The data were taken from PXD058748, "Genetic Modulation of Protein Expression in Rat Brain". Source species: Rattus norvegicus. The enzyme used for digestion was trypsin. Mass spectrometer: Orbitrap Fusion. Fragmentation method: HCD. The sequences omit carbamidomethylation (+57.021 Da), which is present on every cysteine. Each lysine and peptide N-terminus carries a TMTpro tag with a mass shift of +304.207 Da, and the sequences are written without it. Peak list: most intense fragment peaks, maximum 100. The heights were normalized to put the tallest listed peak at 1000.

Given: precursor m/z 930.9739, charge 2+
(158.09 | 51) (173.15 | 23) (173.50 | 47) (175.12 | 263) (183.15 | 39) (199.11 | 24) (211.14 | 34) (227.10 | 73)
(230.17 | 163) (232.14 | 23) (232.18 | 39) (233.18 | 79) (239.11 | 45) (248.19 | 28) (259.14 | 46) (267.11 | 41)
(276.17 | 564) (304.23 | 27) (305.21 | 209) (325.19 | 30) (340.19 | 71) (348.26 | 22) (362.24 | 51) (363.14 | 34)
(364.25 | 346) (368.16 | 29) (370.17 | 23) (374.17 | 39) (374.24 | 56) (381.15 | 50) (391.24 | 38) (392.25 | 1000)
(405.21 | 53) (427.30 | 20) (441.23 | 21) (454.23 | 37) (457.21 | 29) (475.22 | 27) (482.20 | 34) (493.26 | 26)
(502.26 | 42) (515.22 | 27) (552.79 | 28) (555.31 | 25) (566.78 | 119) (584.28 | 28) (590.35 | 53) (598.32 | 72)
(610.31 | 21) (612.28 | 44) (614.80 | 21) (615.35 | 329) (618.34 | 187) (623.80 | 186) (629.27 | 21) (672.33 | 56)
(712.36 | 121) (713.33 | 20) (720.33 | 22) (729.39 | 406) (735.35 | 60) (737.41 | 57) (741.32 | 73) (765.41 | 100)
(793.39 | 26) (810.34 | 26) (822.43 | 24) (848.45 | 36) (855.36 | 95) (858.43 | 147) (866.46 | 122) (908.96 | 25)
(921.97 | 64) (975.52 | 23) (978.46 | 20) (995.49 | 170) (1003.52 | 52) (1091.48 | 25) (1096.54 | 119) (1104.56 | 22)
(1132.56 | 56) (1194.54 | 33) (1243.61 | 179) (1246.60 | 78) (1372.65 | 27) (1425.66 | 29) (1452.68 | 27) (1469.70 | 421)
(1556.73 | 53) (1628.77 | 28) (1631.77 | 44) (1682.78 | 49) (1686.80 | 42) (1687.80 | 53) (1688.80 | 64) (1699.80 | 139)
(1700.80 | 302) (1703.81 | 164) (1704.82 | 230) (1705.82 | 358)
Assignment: SPEFTHENPLETR
Assignment confidence: almost certain
Modifications: only the fixed ones; Calculated monoisotopic mass: 1859.9338 Da; Share of listed intensity explained: 72%; Bond coverage: 12 of 12; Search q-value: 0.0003; From protein: Sodium/potassium-transporting ATPase subunit alpha-2 (Atp1a2, P06686); Organism: Rattus norvegicus; Observed mass: 1859.933 Da; Residues whose order the peaks leave open: none
Ions assigned:
m/z 392.25: b_1
m/z 276.17: y_2
m/z 1469.70: y_12
m/z 729.39: y_6
m/z 364.25: a_1
m/z 615.35: y_5
m/z 175.12: y_1
m/z 305.21: cleaved tag
m/z 618.34: b_3
m/z 623.80: b_8++
m/z 1243.61: y_10
m/z 995.49: y_8
m/z 858.43: y_7
m/z 866.46: b_5
m/z 712.36: y_6-NH3
m/z 1096.54: y_9
m/z 566.78: b_7++
m/z 765.41: b_4
m/z 1246.60: b_8
m/z 741.32: internal-PEFTHE
m/z 227.10: internal-PE
m/z 598.32: y_5-NH3
m/z 340.19: internal-PLE
m/z 921.97: prec-H2O++
m/z 735.35: y_12++
m/z 737.41: a_4
m/z 1132.56: b_7
m/z 672.33: b_9++
m/z 590.35: a_3
m/z 405.21: y_3
m/z 1003.52: b_6
m/z 158.09: y_1-NH3
m/z 381.15: internal-HEN
m/z 259.14: y_2-NH3
m/z 239.11: internal-TH
m/z 612.28: internal-PEFTH
m/z 502.26: b_6++
m/z 267.11: internal-HE
m/z 374.17: internal-PEF
m/z 183.15: internal-PL-CO
m/z 454.23: internal-ENPL
m/z 848.45: b_5-H2O
m/z 363.14: internal-HEN-H2O
m/z 211.14: internal-PL
m/z 482.20: internal-THEN
m/z 325.19: internal-NPL
m/z 368.16: internal-THE
m/z 1372.65: y_11
m/z 1452.68: y_12-NH3
m/z 475.22: internal-PEFT
m/z 515.22: internal-EFTH
m/z 493.26: b_6-H2O++
m/z 793.39: b_11++
m/z 199.11: internal-PE-CO
m/z 975.52: a_6
m/z 1104.56: a_7
m/z 614.80: b_8-H2O++
m/z 441.23: internal-PLET
m/z 978.46: y_8-NH3